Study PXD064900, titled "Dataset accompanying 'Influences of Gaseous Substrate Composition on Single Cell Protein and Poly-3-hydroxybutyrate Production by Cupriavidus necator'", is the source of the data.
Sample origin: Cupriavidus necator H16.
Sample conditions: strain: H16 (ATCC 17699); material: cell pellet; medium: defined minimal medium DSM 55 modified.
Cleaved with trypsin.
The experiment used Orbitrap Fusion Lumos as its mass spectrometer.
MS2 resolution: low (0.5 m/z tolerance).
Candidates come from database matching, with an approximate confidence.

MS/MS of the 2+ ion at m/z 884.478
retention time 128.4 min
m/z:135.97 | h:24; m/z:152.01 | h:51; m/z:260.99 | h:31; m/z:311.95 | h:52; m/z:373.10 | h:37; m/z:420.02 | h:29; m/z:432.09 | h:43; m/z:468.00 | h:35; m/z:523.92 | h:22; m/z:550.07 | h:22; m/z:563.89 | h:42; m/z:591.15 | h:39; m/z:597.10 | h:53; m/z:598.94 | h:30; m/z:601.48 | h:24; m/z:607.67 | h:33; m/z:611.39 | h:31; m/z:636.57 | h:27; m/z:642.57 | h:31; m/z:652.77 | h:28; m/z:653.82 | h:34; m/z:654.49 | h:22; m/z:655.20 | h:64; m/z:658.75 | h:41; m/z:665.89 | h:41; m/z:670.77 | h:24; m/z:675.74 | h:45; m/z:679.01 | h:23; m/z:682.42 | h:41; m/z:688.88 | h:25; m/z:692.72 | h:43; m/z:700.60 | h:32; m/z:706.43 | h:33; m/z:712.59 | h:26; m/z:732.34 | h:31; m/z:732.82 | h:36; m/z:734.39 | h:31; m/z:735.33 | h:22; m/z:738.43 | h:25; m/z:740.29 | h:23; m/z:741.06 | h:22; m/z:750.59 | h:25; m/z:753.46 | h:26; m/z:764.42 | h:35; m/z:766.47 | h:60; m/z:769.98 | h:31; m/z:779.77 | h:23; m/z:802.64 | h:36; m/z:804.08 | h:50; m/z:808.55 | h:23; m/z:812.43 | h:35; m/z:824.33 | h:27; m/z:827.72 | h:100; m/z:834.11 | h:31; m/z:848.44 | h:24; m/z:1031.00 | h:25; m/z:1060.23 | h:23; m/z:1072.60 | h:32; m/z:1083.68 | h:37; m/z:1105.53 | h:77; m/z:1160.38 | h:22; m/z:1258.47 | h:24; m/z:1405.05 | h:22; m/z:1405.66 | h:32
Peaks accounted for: y4 432.09, b5 550.07, b7 764.42, y15^2 779.77, y8 804.08, y11 1105.53
Candidate: IPPEILTSLSGIDEAGR
Reliability: high, 99%
Formula: C77H130N20O27; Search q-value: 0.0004; From protein: Lon protease (lon, Q0KBK2); Species: Cupriavidus necator